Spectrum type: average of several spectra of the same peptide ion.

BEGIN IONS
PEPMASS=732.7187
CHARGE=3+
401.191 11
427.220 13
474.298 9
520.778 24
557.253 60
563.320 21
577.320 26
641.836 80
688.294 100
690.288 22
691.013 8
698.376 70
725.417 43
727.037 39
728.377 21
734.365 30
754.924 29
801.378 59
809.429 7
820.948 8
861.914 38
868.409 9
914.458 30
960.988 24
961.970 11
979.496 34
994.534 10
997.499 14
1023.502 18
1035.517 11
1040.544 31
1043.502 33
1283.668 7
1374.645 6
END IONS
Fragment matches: 688.294: y5+, 641.836: b11++, 698.376: b12++, 557.253: y4+, 801.378: y6+, 727.037: precursor-NH3+++, 861.914: y14++, 1043.502: y8+, 1040.544: b9+, 914.458: y7+, 754.924: b13++, 577.320: b10++, 960.988: y16++, 520.778: b9++, 1023.502: b9-NH3+, 401.191: y6++, 474.298: b4+
Top candidate: KFVVHNVSELELLMMHNR (0.99)
PTMs: none
Molecular formula: C97H158N28O26S2
Stretches of unproven order: K1-F2, H5-E9, M15-R18

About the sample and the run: Sample species: Zea mays. The technique used to fragment the peptides was CID.